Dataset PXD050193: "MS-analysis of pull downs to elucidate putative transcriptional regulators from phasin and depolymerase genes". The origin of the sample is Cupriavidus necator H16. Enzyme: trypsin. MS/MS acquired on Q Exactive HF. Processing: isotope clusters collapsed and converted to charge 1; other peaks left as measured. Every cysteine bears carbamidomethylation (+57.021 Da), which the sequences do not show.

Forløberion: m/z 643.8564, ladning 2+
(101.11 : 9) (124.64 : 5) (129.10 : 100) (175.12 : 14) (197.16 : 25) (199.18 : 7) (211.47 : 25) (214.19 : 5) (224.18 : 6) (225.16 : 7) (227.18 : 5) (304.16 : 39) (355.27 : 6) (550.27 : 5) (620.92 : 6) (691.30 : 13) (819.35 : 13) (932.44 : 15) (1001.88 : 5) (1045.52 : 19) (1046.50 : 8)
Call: KILIQGNTDER - almost certain
Modified residues: none | Molecular formula: C54H95N17O19 | Bond coverage: 6 of 10 | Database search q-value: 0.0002 | Neutral mass: 1285.698 Da | Order taken from the database: K1-I2, G6-D9
Peaks accounted for:
(101.11 : 9)(a1) (124.64 : 5)(n/a) (129.10 : 100)(n/a) (175.12 : 14)(y1) (197.16 : 25)(n/a) (199.18 : 7)(internal IL-CO) (211.47 : 25)(n/a) (214.19 : 5)(a2) (224.18 : 6)(b2-H2O) (225.16 : 7)(b2-NH3) (227.18 : 5)(internal IL) (304.16 : 39)(y2) (355.27 : 6)(b3) (550.27 : 5)(n/a) (620.92 : 6)(n/a) (691.30 : 13)(y6) (819.35 : 13)(y7) (932.44 : 15)(y8) (1001.88 : 5)(n/a) (1045.52 : 19)(y9) (1046.50 : 8)(n/a)